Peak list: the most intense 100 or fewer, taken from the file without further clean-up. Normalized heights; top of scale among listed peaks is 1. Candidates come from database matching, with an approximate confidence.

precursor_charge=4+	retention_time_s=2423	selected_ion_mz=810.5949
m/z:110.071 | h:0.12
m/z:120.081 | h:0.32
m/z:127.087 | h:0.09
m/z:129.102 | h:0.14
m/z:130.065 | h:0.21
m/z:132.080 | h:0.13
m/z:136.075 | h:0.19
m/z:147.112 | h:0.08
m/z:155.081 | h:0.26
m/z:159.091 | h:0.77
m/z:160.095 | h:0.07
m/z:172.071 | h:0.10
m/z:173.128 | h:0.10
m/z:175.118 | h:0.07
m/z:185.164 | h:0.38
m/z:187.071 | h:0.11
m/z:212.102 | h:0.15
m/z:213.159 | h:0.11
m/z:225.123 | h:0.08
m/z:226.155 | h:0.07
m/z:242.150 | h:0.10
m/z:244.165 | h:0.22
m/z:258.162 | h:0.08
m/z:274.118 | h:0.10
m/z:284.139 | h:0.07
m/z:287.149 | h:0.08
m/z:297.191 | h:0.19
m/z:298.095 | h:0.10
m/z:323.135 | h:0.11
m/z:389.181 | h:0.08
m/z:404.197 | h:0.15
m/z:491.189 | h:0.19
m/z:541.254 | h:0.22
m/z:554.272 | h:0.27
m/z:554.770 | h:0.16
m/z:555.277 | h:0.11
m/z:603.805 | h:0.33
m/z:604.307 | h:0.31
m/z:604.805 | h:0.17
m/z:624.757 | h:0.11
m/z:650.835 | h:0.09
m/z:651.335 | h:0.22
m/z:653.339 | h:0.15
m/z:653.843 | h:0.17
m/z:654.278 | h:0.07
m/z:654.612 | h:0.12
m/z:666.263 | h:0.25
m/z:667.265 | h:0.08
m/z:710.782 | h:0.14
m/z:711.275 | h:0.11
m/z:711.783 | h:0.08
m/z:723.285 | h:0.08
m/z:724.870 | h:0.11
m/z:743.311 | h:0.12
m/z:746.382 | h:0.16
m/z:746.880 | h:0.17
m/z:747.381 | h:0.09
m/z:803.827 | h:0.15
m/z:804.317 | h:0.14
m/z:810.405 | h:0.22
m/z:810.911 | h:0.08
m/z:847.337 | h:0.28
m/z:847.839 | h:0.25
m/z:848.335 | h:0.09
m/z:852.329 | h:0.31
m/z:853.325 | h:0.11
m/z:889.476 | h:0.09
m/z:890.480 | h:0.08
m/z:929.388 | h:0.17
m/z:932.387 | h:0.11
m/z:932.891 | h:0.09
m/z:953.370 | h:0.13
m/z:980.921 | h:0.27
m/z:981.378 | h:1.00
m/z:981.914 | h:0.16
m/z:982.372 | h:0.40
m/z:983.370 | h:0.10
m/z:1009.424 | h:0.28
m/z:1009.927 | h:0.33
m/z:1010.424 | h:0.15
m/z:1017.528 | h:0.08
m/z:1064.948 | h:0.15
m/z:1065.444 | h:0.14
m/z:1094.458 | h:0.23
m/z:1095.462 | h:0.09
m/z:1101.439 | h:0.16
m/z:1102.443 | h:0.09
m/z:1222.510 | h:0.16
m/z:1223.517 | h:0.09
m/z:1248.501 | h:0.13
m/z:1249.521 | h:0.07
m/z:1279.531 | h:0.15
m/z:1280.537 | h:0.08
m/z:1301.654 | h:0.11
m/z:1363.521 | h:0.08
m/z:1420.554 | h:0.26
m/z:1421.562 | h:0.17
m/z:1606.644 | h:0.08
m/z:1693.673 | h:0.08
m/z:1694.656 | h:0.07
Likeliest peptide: FRC[Carbamidomethyl]SDGEELQGPGLSWGDFGDWSDHC[Carbamidomethyl]PK (0.99)
Molecular formula: C140H195N39O47S2 | Calculated monoisotopic mass: 3238.3509 Da | Precursor error: -0.1 ppm | Intensity explained: 65% | Cleavages seen: 20 of 27 | Protein: Vitelline membrane outer layer protein 1 homolog (VMO1, Q7Z5L0) | Position in protein: 144-171 | Organism: Homo sapiens | Observed mass: 3238.350 Da | Stretches of unproven order: F1-D5, G13-L14, G20-D21, S23-D24
Annotation: 110.071 = H immonium | 120.081 = F immonium | 127.087 = int. GP-28 | 129.102 = y1-18 | 147.112 = y1 | 155.081 = int. GP | 159.091 = W immonium | 160.095 = W immonium 13C | 187.071 = int. GE | 212.102 = int. GPG | 226.155 = y2-18 | 242.150 = int. LQ | 244.165 = y2 | 274.118 = int. SW | 287.149 = b2-17 | 298.095 = int. HC[Carbamidomethyl] | 404.197 = y3 | 491.189 = b8^2 | 541.254 = y4 | 624.757 = y10^2 | 654.278 = y17^3 | 654.612 = y17^3 13C | 666.263 = b5 | 667.265 = b5 13C | 710.782 = y12^2 | 723.285 = b6 | 743.311 = y6 | 803.827 = y13^2 | 847.337 = y14^2 | 847.839 = y14^2 13C | 848.335 = y14^2 13C2 | 852.329 = b7 | 853.325 = b7 13C | 929.388 = y7 | 932.387 = y16^2 | 932.891 = y16^2 13C | 953.370 = a8 | 980.921 = y17^2 | 981.378 = b8 | 982.372 = b8 13C | 983.370 = b8 13C2 | 1009.424 = y18^2 | 1009.927 = y18^2 13C | 1010.424 = y18^2 13C2 | 1064.948 = y19-17^2 | 1065.444 = y19-17^2 13C | 1094.458 = b9 | 1095.462 = b9 13C | 1101.439 = y9 | 1102.443 = y9 13C | 1222.510 = b10 | 1223.517 = b10 13C | 1248.501 = y10 | 1279.531 = b11 | 1280.537 = b11 13C | 1363.521 = y11 | 1420.554 = y12 | 1421.562 = y12 13C | 1606.644 = y13 | 1693.673 = y14

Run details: The origin of the sample is Homo sapiens. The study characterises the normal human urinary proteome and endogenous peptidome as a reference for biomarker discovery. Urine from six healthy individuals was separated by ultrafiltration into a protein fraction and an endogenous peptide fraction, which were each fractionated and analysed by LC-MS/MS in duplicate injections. Conditions of this sample: material: urine; clinical group: healthy; extract: protein fraction (ultrafiltration retentate, digested); fraction: fraction 7-9; method: LC-MS/MS, Q Exactive. Peptides were fragmented with HCD.